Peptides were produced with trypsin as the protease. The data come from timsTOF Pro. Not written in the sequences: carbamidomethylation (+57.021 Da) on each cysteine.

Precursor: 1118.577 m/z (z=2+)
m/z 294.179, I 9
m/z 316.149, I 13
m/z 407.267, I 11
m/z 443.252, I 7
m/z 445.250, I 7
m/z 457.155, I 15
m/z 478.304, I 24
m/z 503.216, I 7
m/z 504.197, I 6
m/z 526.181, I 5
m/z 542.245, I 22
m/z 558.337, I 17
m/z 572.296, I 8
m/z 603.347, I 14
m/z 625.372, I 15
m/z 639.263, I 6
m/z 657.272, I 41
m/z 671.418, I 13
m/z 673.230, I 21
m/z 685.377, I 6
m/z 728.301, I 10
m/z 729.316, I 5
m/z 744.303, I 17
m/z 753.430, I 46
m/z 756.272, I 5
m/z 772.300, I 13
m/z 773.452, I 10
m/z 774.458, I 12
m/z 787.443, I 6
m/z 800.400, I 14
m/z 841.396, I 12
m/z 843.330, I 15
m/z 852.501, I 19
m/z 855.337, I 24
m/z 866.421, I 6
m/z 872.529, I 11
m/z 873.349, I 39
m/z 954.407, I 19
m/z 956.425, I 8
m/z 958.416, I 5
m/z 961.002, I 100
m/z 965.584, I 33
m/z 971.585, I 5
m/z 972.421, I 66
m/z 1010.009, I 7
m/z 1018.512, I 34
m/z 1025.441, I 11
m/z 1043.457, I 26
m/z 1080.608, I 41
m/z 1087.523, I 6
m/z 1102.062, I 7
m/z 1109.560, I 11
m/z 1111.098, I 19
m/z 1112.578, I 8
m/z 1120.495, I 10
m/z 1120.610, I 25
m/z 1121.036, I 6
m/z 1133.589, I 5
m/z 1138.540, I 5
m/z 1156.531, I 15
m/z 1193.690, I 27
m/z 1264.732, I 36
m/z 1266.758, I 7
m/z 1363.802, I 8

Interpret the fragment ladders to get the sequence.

The precursor at m/z 1118.577 with charge 2+ has a neutral mass of 2235.139 Da.

y series read C-terminus first; origin at water plus a proton (19.018):
y2 294.179: +275.161 = possibly F + K
y3 407.267: +113.088 = L/I
y4 478.304: +71.037 = A
y5 625.372: +147.068 = F
y6 753.430: +128.058 = Q
y7 852.501: +99.071 = V
y8 965.584: +113.083 = L/I
y9 1080.608: +115.024 = D
y10 1193.690: +113.082 = L/I
y11 1264.732: +71.042 = A
y12 1363.802: +99.070 = V
Step from the final y ion to the whole peptide (MH+): 872.34 = a gap, left open

b ladder from the N-terminus, baseline proton = 1.007:
b? 316.149: +315.142 = possibly E + W
b? 542.245: +226.096 = possibly E + P
b? 657.272: +115.027 = D
b? 744.303: +87.031 = S
b? 873.349: +129.046 = E
b? 972.421: +99.072 = V
b? 1043.457: +71.036 = A
b? 1156.531: +113.074 = L/I

The steps fix {315.142}{226.096}DSEVALDLVQFAL{275.161}, where a mass stands for residues that they leave open. I and L are not distinguished.

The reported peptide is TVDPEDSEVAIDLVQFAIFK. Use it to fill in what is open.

The gap of 315.142 is TVD, calculated 315.143.
The gap of 226.096 is PE, calculated 226.095.
The gap of 275.161 is FK, calculated 275.163.
Its calculated mass is 2235.131 Da, and the precursor gives 2235.139.

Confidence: 99%
What each peak is: y_17^2 961.00, b_9 972.42, y_6 753.43, y_9 1080.61, b_6 657.27, b_8 873.35, y_11 1264.73, y_18^2 1018.51, y_8 965.58, y_10 1193.69, b_10 1043.46, y_4 478.30, b_8-H2O 855.34, b_5 542.25, b_9-H2O 954.41, y_7 852.50, b_7 744.30, b_11 1156.53, int DPED 457.16, y_5 625.37, b_3 316.15, b_10-H2O 1025.44, parent-H2O^2 1109.56, y_3 407.27, y_2 294.18, y_12 1363.80, y_18-NH3^2 1010.01, b_6-H2O 639.26, b_11-H2O 1138.54
Probably co-isolated: SGETEDSFIADLVVGLGTGQIK (2+), giving b_5 504.20, y_6 603.35, y_8 773.45, y_10 971.59